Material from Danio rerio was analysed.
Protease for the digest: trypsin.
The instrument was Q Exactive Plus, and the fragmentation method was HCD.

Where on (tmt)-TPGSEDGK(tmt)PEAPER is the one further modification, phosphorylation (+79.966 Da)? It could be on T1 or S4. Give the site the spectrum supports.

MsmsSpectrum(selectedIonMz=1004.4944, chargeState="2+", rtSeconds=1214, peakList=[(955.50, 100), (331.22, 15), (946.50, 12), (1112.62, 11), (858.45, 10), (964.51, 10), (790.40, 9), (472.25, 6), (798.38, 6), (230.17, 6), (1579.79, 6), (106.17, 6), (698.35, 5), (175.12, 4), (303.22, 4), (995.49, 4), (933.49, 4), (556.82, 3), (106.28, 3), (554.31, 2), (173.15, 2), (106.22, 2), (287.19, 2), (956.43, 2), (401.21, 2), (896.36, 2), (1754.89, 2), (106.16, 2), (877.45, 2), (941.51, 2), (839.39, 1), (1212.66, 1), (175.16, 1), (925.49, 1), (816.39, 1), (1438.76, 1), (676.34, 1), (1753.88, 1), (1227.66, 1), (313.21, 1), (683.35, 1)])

The position is S4, as in (tmt)-TPGS(ph)EDGK(tmt)PEAPER. A modification at S4 accounts for b1 at 331.22 and y13++ at 839.39, whereas one at T1 does not.

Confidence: firm
Annotated peaks: {"y1": 175.12, "y3": 401.21, "y4": 472.25, "y6": 698.35, "y8": 1112.62, "y8++": 556.82, "y9": 1227.66, "y13++": 839.39, "b1": 331.22, "b6": 896.36, "y13-H3PO4": 1579.79, "y13-H3PO4++": 790.40, "b4-H3PO4": 554.31, "b5-H3PO4": 683.35, "b6-H3PO4": 798.38, "b8-H3PO4": 1212.66, "b10-H3PO4": 1438.76, "a1": 303.22, "parent-H3PO4++": 955.50, "parent-H2O++": 995.49, "whole tag": 230.17}